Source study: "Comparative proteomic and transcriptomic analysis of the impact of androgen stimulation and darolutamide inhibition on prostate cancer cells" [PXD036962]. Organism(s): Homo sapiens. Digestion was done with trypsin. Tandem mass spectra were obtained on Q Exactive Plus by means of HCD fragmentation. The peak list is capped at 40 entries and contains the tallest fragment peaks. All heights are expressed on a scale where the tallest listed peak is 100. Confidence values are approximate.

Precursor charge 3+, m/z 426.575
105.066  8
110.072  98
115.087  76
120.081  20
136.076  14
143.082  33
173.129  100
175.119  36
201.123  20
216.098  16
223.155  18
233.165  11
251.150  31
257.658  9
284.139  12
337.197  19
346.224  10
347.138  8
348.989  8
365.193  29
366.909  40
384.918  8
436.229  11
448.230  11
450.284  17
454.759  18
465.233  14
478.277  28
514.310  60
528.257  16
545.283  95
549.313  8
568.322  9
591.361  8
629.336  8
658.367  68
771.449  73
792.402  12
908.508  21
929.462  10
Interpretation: AAGGLHLLPWSR, probability 99%
Modified residues: none
Calculated mass: 1276.7040 Da
Matched intensity: 58%
Bond coverage: 7 of 11
Source protein: Uncharacterized protein KIAA2013 (KIAA2013, Q8IYS2)
Species: Homo sapiens
Precursor neutral mass: 1276.703 Da
Order not fixed by the main ion series: G3-L5, W10-S11
Labelled peaks: {"110.072": "immonium H", "115.087": "a2", "143.082": "b2", "175.119": "y1", "223.155": "LH-CO internal", "251.150": "LH internal", "284.139": "PW internal", "365.193": "GGLH internal", "448.230": "y3", "454.759": "y7^2+", "528.257": "y4-NH3", "545.283": "y4", "568.322": "y10^2+", "658.367": "y5", "771.449": "y6", "908.508": "y7"}